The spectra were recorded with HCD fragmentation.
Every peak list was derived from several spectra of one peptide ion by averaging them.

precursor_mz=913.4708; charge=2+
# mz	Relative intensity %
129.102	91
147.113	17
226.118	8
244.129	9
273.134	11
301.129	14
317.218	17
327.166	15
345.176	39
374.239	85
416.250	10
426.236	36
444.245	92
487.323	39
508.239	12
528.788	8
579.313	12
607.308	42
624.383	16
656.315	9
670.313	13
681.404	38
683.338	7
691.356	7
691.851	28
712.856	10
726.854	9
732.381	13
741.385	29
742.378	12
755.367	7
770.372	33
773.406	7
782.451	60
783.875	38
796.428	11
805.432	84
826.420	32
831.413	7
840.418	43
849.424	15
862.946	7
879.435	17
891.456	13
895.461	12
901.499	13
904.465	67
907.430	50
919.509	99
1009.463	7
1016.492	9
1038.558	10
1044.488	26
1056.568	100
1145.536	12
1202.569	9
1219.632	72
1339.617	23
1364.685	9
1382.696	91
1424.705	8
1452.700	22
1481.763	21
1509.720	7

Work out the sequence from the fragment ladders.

The precursor at m/z 913.4708 with charge 2+ has a neutral mass of 1824.927 Da.

y series from the C-terminal end, starting value H2O + H+ (19.018):
y1 147.113: +128.095 = K
y3 317.218: +170.105 = possibly A + V, or G + L/I (order not shown)
y4 374.239: +57.021 = G
y5 487.323: +113.084 = L/I
y6 624.383: +137.060 = H
y7 681.404: +57.021 = G
y8 782.451: +101.047 = T
y9 919.509: +137.058 = H
y10 1056.568: +137.059 = H
y11 1219.632: +163.064 = Y
y12 1382.696: +163.064 = Y
y13 1481.763: +99.067 = V
The last y ion falls 344.17 short of MH+, which corresponds to a gap, not read here

With a proton (1.007) as the starting point, the b ladder from the N-terminus reads:
b ion 345.176: +344.169 = a gap, not read here
b ion 444.245: +99.069 = V
b ion 607.308: +163.063 = Y
b ion 770.372: +163.064 = Y
b ion 907.430: +137.058 = H
b ion 1044.488: +137.058 = H
b ion 1145.536: +101.048 = T
b ion 1339.617: +194.081 = possibly G + H (order not shown)
b ion 1452.700: +113.083 = L/I
b ion 1509.720: +57.020 = G
Spacing between the final b ion and MH+ minus water: 298.20 = a gap, not read here

Putting the steps together: (344.169 Da)VYYHHTGHLG(170.105 Da)K. This is not a full sequence. Read L as L or I.

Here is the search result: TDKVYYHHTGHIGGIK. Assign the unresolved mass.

344.169 Da is TDK, whose residues add up to 344.170.
170.105 Da is GI, whose residues add up to 170.106.
Calculated mass 1824.927 Da; observed 1824.927 Da.

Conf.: 99%
Ion assignments: [(147.113, "y1"), (317.218, "y3"), (374.239, "y4"), (487.323, "y5"), (624.383, "y6"), (681.404, "y7"), (782.451, "y8"), (919.509, "y9"), (1056.568, "y10"), (528.788, "y10^2"), (1219.632, "y11"), (1382.696, "y12"), (691.851, "y12^2"), (1481.763, "y13"), (741.385, "y13^2"), (805.432, "y14^2"), (862.946, "y15^2"), (345.176, "b3"), (444.245, "b4"), (607.308, "b5"), (770.372, "b6"), (907.430, "b7"), (1044.488, "b8"), (1145.536, "b9"), (1339.617, "b11"), (670.313, "b11^2"), (1452.700, "b12"), (726.854, "b12^2"), (1509.720, "b13"), (755.367, "b13^2"), (783.875, "b14^2"), (840.418, "b15^2"), (129.102, "y1-18"), (901.499, "y9-18"), (1038.558, "y10-18"), (1364.685, "y12-18"), (683.338, "y12-17^2"), (732.381, "y13-18^2"), (796.428, "y14-18^2"), (327.166, "b3-18"), (426.236, "b4-18"), (831.413, "b15-18^2"), (416.250, "a4"), (579.313, "a5"), (742.378, "a6"), (879.435, "a7"), (1016.492, "a8"), (1424.705, "a12"), (904.465, "parent-18^2"), (244.129, "int(DK)"), (273.134, "int(YH-28)"), (301.129, "int(YH)")]